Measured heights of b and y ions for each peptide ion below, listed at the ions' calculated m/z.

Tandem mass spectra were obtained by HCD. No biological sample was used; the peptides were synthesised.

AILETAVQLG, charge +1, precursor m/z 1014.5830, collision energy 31
185.128 30 b2
189.123 2 y2
298.213 38 b3
317.182 13 y3
416.250 4 y4
427.255 35 b4
528.303 42 b5
599.340 100 b6
698.408 40 b7
826.467 14 b8
939.551 10 b9

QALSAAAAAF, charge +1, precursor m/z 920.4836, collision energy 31
200.103 70 b2
313.187 100 b3
400.219 26 b4
471.256 41 b5
542.293 46 b6
613.330 62 b7
684.367 42 b8
755.405 28 b9

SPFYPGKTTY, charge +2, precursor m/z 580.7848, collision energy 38
182.081 18 y1
185.092 78 b2
332.160 67 b3
333.676 8 y6++
384.177 3 y3
495.224 8 b4
512.271 15 y4
569.293 13 y5
592.277 1 b5
666.346 100 y6
777.393 2 b7
829.409 19 y7
976.477 2 y8

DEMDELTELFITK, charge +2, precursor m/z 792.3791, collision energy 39
147.113 13 y1
245.077 100 b2
248.160 38 y2
361.245 18 y3
376.117 18 b3
491.144 6 b4
508.313 19 y4
620.187 3 b5
621.397 11 y5
750.440 7 y6
851.487 14 y7
964.571 8 y8
1093.614 3 y9
1208.641 4 y10

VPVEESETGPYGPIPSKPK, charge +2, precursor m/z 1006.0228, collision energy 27
197.128 17 b2
244.166 25 y2
425.239 17 b4
554.282 17 b5
556.345 100 y5
766.482 8 y7
770.357 17 b7
823.504 17 y8
858.428 25 y16++
871.404 17 b8
956.489 83 y18++
1083.620 33 y10
1140.641 42 y11
1188.542 8 b11
1241.689 25 y12
1245.563 17 b12
1370.731 17 y13
1455.700 50 b14
1457.763 17 y14
1586.806 17 y15

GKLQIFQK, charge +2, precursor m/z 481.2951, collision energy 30
147.113 54 y1
186.124 90 b2
275.171 28 y2
299.208 31 b3
388.737 3 y6++
422.240 64 y3
427.266 12 b4
452.784 14 y7++
535.324 46 y4
540.350 19 b5
663.382 44 y5
687.419 16 b6
776.466 100 y6
815.477 10 b7

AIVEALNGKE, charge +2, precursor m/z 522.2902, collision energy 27
148.060 8 y1
185.128 64 b2
284.197 13 b3
333.177 10 y3
413.239 9 b4
430.230 16 y8++
447.220 15 y4
484.277 7 b5
560.304 20 y5
631.341 41 y6
760.384 58 y7
859.452 100 y8

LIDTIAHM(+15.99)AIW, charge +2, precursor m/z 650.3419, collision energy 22
205.097 100 y1
227.175 26 b2
318.181 17 y2
342.202 8 b3
443.250 7 b4
456.236 5 b8++
491.755 47 b9++
548.297 13 b10++
556.334 3 b5
627.371 2 b6
673.313 4 y5
744.350 10 y6
764.430 2 b7
857.434 4 y7
911.466 2 b8
958.482 4 y8
982.503 38 b9
1073.508 25 y9
1095.587 74 b10
1186.593 1 y10

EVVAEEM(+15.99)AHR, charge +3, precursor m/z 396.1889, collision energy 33
156.593 3 y2++
175.119 67 y1
192.111 3 y3++
229.118 18 b2
265.629 9 y4++
312.178 52 y2
330.150 17 y5++
383.215 69 y3
394.671 33 y6++
430.190 100 y7++
479.724 12 y8++
530.250 42 y4
659.293 73 y5
788.336 38 y6
859.373 27 y7